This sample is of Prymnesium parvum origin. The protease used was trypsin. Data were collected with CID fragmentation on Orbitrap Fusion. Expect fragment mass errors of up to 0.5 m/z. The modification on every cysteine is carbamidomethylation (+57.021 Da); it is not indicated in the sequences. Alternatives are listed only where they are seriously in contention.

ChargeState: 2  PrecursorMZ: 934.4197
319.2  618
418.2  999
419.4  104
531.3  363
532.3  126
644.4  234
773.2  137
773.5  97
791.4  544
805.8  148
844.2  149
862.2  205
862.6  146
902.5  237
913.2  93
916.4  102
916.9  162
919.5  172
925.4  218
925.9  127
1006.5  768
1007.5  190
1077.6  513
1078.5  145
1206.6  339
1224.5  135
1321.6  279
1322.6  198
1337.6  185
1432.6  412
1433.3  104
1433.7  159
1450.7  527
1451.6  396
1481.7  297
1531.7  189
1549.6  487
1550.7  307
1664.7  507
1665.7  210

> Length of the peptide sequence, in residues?
17 amino acid residues.

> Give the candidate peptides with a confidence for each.
GTVECDEASQM[Oxidation]LIVDGK (near certain)

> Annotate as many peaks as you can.
319.2 -> y3, 418.2 -> y4, 419.4 -> y4 isotope, 531.3 -> y5, 532.3 -> y5 isotope, 644.4 -> y6, 773.2 -> b7-18, 773.5 -> y7-18, 791.4 -> y7, 805.8 -> y14^2, 844.2 -> b8-18, 862.2 -> b8, 902.5 -> y8-17, 919.5 -> y8, 925.4 -> precursor-18^2, 1006.5 -> y9, 1007.5 -> y9 isotope, 1077.6 -> y10, 1078.5 -> y10 isotope, 1206.6 -> y11, 1224.5 -> b11, 1321.6 -> y12, 1322.6 -> y12 isotope, 1337.6 -> b12, 1432.6 -> b13-18, 1450.7 -> b13, 1451.6 -> b13 isotope, 1481.7 -> y13, 1531.7 -> b14-18, 1549.6 -> b14, 1550.7 -> b14 isotope, 1664.7 -> b15, 1665.7 -> b15 isotope

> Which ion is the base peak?
For m/z 418.2, the assignment is y4: the last 4 residues (VDGK), charge 1+.